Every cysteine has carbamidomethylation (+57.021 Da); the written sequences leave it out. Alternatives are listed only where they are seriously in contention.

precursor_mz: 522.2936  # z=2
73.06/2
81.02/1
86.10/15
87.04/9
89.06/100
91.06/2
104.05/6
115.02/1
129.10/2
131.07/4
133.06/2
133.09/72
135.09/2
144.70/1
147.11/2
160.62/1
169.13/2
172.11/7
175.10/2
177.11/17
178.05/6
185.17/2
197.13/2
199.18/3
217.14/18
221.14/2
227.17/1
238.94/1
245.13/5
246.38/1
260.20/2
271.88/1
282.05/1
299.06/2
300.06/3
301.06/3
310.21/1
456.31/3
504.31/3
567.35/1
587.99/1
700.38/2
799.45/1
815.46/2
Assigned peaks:
147.11 → y1
260.20 → y2
456.31 → y4
700.38 → y6
799.45 → y7
245.13 → b2
129.10 → y1-H2O
567.35 → y5-H2O
217.14 → a2
86.10 → L/I immonium
104.05 → M immonium
Top hit: MLVDEPVLK (prob. 75%)
Measured neutral mass: 1042.573 Da

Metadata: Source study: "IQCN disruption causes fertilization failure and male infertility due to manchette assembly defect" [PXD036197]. Taxonomy: Mus musculus. Digestion was done with trypsin. The data come from Q Exactive HF. Charge deconvolution was applied to those fragments whose charge was readable.